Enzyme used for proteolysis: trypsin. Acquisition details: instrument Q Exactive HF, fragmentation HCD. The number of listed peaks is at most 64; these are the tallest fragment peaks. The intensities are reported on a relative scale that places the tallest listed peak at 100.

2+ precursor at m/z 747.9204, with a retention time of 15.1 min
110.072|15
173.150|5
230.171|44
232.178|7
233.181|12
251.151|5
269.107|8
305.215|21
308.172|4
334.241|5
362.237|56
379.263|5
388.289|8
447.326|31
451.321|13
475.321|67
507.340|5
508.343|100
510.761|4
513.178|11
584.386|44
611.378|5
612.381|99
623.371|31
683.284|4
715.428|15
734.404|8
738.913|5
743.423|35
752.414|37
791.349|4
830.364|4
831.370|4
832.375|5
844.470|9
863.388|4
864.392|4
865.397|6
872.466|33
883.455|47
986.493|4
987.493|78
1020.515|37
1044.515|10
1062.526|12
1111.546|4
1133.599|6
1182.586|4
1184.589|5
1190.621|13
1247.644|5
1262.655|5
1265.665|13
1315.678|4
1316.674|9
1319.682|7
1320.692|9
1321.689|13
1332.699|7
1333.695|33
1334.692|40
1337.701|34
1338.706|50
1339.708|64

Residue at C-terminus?
Lysine, symbol K.

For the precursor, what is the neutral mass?
With 1.00728 as the proton mass, (m/z − 1.00728) × 2 = 1493.826 Da.

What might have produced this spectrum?
(tmtpro)-GLHMEDGK(tmtpro)
Conf.: 0.99

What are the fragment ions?
imm H 110.072, LH internal 251.151, HM internal 269.107, cleaved tag 305.215, a1 334.241, b1 362.237, a2 447.326, y1 451.321, b2 475.321, y2 508.343, y6^2 510.761, HMED internal 513.178, a3 584.386, b3 612.381, y3 623.371, a4 715.428, y4-H2O 734.404, parent-H2O^2 738.913, b4 743.423, y4 752.414, a5 844.470, b5 872.466, y5 883.455, b6 987.493, y6 1020.515, b7 1044.515, y7 1133.599

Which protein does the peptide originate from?
Large ribosomal subunit protein uL3-like (Rpl3l, E9PWZ3), residues 290 to 297.

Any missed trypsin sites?
No.

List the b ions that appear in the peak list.
b1, b2, b3, b4, b5, b6 and b7.